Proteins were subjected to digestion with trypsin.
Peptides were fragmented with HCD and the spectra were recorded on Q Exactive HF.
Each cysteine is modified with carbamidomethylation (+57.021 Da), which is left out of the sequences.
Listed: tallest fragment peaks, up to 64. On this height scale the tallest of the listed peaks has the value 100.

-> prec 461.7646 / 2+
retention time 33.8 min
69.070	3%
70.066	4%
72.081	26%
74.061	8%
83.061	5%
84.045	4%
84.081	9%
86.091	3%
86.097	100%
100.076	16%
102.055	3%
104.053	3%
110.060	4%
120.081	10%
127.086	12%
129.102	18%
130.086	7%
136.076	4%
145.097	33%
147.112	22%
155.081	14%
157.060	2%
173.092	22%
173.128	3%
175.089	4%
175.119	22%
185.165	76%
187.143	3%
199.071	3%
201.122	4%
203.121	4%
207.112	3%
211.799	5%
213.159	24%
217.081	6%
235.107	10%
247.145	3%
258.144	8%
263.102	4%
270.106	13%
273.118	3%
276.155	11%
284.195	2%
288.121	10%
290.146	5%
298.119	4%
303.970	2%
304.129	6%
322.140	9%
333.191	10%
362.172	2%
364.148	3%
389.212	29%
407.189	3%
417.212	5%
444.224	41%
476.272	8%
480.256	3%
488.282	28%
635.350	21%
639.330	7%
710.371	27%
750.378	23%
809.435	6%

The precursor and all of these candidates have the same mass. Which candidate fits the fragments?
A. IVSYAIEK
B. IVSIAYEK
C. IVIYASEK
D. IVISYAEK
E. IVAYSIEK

Option E. The b and y ions that match come to 5 for A, 5 for B, 5 for C, 5 for D and 8 for E.

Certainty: 99%
Peak identities: y1 147.112, y2 276.155, y4 476.272, y5 639.330, y6 710.371, y7 809.435, b2 213.159, b3 284.195, y1-H2O 129.102, y1-NH3 130.086, y2-H2O 258.144, a2 185.165, internal SI-CO 173.128, internal SI 201.122, internal AY-CO 207.112, internal AY 235.107, internal AYS-H2O 304.129, internal AYS 322.140, V immonium 72.081, E-H2O immonium 84.045, K-NH3 immonium 84.081, L/I immonium 86.097, E immonium 102.055, Y immonium 136.076
Probably mixed in: ATDFVVDR [z=2] - b2 173.092, y1 175.119, b3 288.121, y2 290.146, y3 389.212, y4 488.282, y5 635.350, y6 750.378